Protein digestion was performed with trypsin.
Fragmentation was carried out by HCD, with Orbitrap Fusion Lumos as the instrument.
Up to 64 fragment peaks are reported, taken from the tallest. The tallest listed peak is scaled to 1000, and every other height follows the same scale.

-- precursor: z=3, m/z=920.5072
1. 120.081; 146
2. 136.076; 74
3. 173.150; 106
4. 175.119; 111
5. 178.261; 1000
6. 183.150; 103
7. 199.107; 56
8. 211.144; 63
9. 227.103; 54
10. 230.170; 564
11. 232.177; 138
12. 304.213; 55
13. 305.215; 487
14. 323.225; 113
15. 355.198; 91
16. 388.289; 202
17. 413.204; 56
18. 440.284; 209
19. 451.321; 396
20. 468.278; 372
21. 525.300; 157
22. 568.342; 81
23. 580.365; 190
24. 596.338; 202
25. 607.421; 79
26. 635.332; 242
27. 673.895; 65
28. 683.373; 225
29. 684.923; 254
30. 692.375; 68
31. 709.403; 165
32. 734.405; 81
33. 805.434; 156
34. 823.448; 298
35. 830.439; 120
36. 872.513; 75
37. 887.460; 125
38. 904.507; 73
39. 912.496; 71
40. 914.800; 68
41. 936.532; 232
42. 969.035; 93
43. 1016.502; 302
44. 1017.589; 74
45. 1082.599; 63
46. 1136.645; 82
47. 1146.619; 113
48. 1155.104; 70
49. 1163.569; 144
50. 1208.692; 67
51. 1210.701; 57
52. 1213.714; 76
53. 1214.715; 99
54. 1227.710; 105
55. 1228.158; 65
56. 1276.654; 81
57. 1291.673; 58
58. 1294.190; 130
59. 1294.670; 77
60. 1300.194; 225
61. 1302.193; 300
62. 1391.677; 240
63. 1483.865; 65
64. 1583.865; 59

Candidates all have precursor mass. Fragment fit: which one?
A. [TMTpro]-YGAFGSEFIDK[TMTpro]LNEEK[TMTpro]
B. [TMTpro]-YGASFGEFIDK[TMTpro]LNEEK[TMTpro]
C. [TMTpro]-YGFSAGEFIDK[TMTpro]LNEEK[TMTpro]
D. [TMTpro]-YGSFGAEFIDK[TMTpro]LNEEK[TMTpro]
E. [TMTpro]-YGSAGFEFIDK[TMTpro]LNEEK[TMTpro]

B, peptide [TMTpro]-YGASFGEFIDK[TMTpro]LNEEK[TMTpro]. Matched b and y ions by option: 21 for A, 23 for B, 20 for C, 19 for D and 20 for E.

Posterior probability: 0.99
Ion assignments: 120.08 imm F | 136.08 imm Y | 305.22 tag ion | 440.28 a1 | 451.32 y1 | 468.28 b1 | 525.30 b2 | 568.34 a3 | 580.37 y2 | 596.34 b3 | 683.37 b4 | 684.92 y6²⁺ | 692.38 y3-NH3 | 709.40 y3 | 805.43 y4-H2O | 823.45 y4 | 830.44 b5 | 872.51 y9²⁺ | 887.46 b6 | 912.50 b11²⁺ | 936.53 y5 | 969.04 b12²⁺ | 1016.50 b7 | 1082.60 y13²⁺ | 1146.62 y15²⁺ | 1155.10 b15²⁺ | 1163.57 b8 | 1276.65 b9 | 1391.68 b10 | 1483.87 y7